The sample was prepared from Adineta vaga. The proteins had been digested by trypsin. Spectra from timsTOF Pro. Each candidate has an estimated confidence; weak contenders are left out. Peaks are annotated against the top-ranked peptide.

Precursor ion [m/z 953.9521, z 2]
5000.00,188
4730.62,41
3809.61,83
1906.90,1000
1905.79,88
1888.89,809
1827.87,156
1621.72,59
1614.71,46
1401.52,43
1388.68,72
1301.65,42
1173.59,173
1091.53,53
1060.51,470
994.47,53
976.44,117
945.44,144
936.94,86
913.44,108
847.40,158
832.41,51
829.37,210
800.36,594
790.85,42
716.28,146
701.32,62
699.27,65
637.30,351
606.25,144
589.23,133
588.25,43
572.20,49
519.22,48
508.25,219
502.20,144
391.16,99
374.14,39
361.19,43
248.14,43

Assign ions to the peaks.
248.14 (a2), 361.19 (y3), 374.14 (b3-NH3), 391.16 (b3), 502.20 (b4-NH3), 508.25 (y4), 519.22 (b4), 588.25 (b5-H2O), 589.23 (b5-NH3), 606.25 (b5), 637.30 (y5), 800.36 (y6), 847.40 (b7), 913.44 (y7), 945.44 (precursor-NH3²⁺), 994.47 (b8), 1060.51 (y8), 1173.59 (y9), 1301.65 (y10), 1388.68 (y11), 1906.90 (precursor)

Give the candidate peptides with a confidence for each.
QFDQSQIFLYEFEGR - high